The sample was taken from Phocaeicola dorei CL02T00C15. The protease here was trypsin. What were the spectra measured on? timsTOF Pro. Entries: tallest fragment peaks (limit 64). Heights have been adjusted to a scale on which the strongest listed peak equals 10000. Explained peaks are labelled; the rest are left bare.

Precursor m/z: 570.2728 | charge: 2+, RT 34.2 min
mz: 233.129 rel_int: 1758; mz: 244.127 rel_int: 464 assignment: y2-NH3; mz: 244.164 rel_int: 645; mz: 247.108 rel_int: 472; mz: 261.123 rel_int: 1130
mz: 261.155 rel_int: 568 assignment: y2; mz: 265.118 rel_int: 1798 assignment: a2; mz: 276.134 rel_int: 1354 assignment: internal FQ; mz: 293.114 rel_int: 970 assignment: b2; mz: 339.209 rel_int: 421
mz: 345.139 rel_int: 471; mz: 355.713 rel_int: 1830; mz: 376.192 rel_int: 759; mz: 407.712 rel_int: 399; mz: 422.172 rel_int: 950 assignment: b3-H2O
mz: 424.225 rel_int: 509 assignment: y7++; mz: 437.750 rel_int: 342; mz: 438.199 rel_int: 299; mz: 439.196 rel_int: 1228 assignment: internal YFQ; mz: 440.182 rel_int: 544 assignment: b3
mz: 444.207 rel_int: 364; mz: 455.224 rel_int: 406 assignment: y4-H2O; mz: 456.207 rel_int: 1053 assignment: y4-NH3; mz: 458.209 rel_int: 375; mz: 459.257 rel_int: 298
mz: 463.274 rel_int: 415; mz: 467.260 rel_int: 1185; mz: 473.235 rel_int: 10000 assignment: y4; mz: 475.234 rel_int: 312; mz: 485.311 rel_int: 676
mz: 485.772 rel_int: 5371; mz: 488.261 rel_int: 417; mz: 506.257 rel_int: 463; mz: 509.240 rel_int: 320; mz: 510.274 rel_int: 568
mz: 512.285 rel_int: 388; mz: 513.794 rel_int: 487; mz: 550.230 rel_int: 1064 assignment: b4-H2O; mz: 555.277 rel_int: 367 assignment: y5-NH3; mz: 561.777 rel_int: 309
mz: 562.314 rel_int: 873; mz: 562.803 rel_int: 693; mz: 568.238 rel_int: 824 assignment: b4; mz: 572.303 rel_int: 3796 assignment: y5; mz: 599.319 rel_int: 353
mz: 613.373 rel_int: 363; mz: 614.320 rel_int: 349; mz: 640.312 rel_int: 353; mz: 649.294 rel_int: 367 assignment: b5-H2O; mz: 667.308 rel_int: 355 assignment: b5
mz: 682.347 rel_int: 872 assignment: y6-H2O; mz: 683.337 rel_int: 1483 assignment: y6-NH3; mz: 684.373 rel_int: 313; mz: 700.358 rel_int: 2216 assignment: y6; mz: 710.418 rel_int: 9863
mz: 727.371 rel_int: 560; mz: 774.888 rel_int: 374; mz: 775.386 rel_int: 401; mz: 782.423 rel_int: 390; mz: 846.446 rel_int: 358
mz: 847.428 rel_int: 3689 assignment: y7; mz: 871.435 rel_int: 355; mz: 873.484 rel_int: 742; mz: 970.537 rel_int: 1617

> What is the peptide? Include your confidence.
EYFQVPDNK
Certainty: firm

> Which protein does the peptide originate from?
Insulinase family protein (KSU80_15970, A0AB35CA34), residues 261 to 269 (other genes whose proteins hold it: 6).